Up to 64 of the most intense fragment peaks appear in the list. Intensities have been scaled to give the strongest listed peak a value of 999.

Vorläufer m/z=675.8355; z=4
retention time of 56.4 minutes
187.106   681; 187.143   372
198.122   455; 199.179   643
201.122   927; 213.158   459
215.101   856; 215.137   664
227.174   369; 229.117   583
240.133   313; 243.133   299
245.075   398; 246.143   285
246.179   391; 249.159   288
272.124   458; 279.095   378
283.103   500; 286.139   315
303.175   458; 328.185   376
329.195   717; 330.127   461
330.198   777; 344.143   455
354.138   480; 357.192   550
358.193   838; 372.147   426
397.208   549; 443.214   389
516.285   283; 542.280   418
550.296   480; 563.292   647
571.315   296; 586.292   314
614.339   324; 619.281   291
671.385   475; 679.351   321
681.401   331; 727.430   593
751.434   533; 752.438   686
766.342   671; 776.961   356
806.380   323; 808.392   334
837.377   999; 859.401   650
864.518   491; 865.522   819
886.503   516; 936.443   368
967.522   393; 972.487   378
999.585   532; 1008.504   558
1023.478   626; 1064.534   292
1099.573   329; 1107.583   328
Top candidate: WKGEFGTIDEIGVDADNEDHILVK
Reliability: toss-up, 60%
Matched peaks:
187.106   681 "?"; 187.143   372 "?"
198.122   455 "?"; 199.179   643 "?"
201.122   927 "?"; 213.158   459 "?"
215.101   856 "?"; 215.137   664 "?"
227.174   369 "?"; 229.117   583 "?"
240.133   313 "?"; 243.133   299 "?"
245.075   398 "?"; 246.143   285 "?"
246.179   391 "y2"; 249.159   288 "?"
272.124   458 "?"; 279.095   378 "?"
283.103   500 "?"; 286.139   315 "?"
303.175   458 "?"; 328.185   376 "?"
329.195   717 "?"; 330.127   461 "?"
330.198   777 "?"; 344.143   455 "?"
354.138   480 "?"; 357.192   550 "?"
358.193   838 "?"; 372.147   426 "?"
397.208   549 "?"; 443.214   389 "?"
516.285   283 "?"; 542.280   418 "?"
550.296   480 "?"; 563.292   647 "?"
571.315   296 "?"; 586.292   314 "?"
614.339   324 "?"; 619.281   291 "?"
671.385   475 "?"; 679.351   321 "?"
681.401   331 "?"; 727.430   593 "?"
751.434   533 "?"; 752.438   686 "?"
766.342   671 "?"; 776.961   356 "?"
806.380   323 "b7"; 808.392   334 "?"
837.377   999 "?"; 859.401   650 "?"
864.518   491 "?"; 865.522   819 "?"
886.503   516 "?"; 936.443   368 "?"
967.522   393 "y8"; 972.487   378 "?"
999.585   532 "?"; 1008.504   558 "?"
1023.478   626 "?"; 1064.534   292 "y9-H2O"
1099.573   329 "?"; 1107.583   328 "?"

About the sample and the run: Species sampled: Phaeodactylum tricornutum. Sample conditions: material: cells. Proteolysis: trypsin. Source instrument: Q Exactive Plus.